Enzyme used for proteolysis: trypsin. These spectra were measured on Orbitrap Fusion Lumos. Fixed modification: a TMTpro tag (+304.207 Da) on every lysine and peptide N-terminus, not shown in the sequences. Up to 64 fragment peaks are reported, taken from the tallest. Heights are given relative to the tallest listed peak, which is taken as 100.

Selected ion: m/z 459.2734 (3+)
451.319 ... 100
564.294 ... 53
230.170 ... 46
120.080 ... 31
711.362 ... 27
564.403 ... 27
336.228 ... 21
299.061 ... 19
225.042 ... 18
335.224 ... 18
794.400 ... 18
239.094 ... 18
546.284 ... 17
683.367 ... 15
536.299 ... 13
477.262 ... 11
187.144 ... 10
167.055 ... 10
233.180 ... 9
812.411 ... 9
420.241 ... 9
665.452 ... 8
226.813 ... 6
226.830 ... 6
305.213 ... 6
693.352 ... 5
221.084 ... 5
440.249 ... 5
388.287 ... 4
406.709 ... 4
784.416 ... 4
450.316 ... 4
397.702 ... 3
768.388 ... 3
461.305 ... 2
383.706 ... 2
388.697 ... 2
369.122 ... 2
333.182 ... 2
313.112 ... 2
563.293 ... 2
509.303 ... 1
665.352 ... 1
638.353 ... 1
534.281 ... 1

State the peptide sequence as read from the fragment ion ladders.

The 3+ precursor ion, m/z 459.2734, has neutral mass 1374.798 Da.

From a start of water plus a proton (19.018), the y ions read from the C-terminal end:
y1 451.319: +432.301 = K(+304.21)
y2 564.403: +113.084 = L/I
y3 665.452: +101.049 = T
How far from the last y ion to MH+? 710.35 = a gap (residues unknown)

The b series is read from the N-terminus and starts from a proton (1.007):
b1 420.241: +419.234 = D with the terminal +304.21
b2 477.262: +57.021 = G
b3 564.294: +87.032 = S
b4 711.362: +147.068 = F
b5 812.411: +101.049 = T
Last b ion to whole peptide (MH+, less water): 545.38 = perhaps K(+304.21) + L/I (order unknown)

With a calculated mass of 1374.800 Da, DGSFTIK is the matched peptide. The ladders do not distinguish L from I.

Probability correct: 90%
Lower-ranked matches: DGSFTLK - 10%
Peak labels (best match): [(120.08, "imm F"), (305.21, "tag ion"), (420.24, "b1"), (451.32, "y1"), (477.26, "b2"), (536.30, "a3"), (546.28, "b3-H2O"), (564.29, "b3"), (564.40, "y2"), (665.45, "y3"), (683.37, "a4"), (693.35, "b4-H2O"), (711.36, "b4"), (784.42, "a5"), (794.40, "b5-H2O"), (812.41, "b5")]